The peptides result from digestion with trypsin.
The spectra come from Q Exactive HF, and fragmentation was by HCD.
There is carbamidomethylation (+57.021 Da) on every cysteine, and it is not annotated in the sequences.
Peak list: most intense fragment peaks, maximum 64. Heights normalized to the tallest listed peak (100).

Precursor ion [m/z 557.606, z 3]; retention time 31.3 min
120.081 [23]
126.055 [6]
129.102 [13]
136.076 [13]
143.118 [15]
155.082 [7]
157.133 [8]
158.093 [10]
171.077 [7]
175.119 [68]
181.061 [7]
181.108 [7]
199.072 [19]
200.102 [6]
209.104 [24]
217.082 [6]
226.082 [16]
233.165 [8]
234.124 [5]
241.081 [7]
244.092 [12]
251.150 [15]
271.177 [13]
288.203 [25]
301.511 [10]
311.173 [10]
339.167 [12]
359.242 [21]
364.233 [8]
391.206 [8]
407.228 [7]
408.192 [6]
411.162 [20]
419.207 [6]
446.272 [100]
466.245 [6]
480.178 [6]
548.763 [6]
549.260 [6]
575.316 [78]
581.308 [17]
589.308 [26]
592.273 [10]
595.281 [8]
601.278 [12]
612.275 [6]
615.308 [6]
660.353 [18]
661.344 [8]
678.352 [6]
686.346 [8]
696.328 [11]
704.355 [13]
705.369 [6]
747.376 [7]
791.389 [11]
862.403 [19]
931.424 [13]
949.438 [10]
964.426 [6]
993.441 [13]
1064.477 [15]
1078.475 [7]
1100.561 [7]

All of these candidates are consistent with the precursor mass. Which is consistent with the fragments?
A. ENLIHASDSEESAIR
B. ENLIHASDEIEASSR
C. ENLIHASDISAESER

Result: A, ENLIHASDSEESAIR.

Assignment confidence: high, 99%
Peak labels:
y1-NH3: 158.093
y1: 175.119
internal HA-CO: 181.108
internal SE-H2O: 199.072
internal HA: 209.104
internal SE: 217.082
b2-H2O: 226.082
b2: 244.092
internal IH: 251.150
y2-NH3: 271.177
y2: 288.203
b3-H2O: 339.167
y3: 359.242
internal LIH: 364.233
internal HASD: 411.162
y4: 446.272
y5: 575.316
b5-H2O: 589.308
y11-H2O++: 592.273
y11++: 601.278
b6-H2O: 660.353
b6: 678.352
y6-H2O: 686.346
y6: 704.355
b7-H2O: 747.376
y7: 791.389
b8-H2O: 862.403
b9-H2O: 949.438
y9: 993.441
y10: 1064.477
b10-H2O: 1078.475